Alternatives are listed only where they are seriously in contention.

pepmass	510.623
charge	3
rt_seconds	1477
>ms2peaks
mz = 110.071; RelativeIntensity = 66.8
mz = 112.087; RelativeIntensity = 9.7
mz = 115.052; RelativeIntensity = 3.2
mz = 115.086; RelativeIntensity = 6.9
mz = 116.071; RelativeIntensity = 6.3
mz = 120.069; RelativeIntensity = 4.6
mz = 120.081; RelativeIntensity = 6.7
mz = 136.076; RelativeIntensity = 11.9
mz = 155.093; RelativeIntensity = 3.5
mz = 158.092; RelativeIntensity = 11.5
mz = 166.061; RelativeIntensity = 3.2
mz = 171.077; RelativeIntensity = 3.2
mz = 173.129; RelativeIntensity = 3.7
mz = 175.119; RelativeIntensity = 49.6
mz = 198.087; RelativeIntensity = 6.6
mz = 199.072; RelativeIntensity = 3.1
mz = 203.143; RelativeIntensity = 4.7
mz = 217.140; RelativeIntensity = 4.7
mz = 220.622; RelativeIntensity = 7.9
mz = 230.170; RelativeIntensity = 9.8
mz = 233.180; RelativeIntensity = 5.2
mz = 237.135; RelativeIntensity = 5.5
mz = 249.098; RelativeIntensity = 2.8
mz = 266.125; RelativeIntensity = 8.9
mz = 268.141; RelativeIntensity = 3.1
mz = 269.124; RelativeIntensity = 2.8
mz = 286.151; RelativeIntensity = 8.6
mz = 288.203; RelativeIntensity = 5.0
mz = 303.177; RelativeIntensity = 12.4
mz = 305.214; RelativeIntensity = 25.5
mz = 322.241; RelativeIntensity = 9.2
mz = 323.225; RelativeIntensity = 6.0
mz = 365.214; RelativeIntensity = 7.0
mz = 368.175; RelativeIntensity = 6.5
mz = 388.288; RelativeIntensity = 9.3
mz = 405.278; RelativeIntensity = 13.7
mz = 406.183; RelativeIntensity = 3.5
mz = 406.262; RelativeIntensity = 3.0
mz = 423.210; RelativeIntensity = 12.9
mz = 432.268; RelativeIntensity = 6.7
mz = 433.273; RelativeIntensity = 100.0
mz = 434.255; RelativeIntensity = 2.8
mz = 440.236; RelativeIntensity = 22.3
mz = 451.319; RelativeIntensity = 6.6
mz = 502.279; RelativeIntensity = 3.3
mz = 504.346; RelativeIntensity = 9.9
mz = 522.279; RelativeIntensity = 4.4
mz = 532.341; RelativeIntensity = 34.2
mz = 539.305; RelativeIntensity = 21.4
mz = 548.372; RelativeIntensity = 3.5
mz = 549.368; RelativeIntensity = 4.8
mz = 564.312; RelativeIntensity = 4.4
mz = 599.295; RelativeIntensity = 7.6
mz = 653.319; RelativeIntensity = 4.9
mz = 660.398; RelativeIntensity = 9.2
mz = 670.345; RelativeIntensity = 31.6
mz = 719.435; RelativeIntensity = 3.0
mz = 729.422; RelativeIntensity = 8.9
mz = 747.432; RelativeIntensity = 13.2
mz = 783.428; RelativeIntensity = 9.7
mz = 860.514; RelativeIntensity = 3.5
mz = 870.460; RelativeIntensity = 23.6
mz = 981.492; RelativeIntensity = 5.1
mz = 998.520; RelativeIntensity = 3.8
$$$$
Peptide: [TMTpro]-QVQSLMVHQR (confidence 99%)
Mods: a TMTpro tag on the N-terminus; Molecular formula: C59[13C]7H113N19[15N]2O18S; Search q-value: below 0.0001; Source protein: SWI/SNF-related matrix-associated actin-dependent regulator of chromatin subfamily E member 1 (SMARCE1, Q969G3); Protein positions: 230-239; Order taken from the database: none
Fragment assignments: 175.119 -> y1, 303.177 -> y2, 440.236 -> y3, 220.622 -> y3++, 539.305 -> y4, 670.345 -> y5, 783.428 -> y6, 870.460 -> y7, 998.520 -> y8, 433.273 -> b1, 532.341 -> b2, 660.398 -> b3, 747.432 -> b4, 860.514 -> b5, 158.092 -> y1-NH3, 286.151 -> y2-NH3, 423.210 -> y3-NH3, 522.279 -> y4-NH3, 653.319 -> y5-NH3, 981.492 -> y8-NH3, 729.422 -> b4-H2O, 405.278 -> a1, 504.346 -> a2, 719.435 -> a4, 237.135 -> internal VH, 266.125 -> internal HQ, 368.175 -> internal MVH, 110.071 -> imm(H), 112.087 -> imm(R-NH3), 305.214 -> cleaved tag

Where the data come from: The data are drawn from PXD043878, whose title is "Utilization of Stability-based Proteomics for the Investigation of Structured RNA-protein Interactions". Sample source (organism): Homo sapiens. Experimental condition: strain: LNCaP; material: nuclear lysate. Digested with trypsin. How were the spectra acquired? On Orbitrap Exploris 480, using HCD.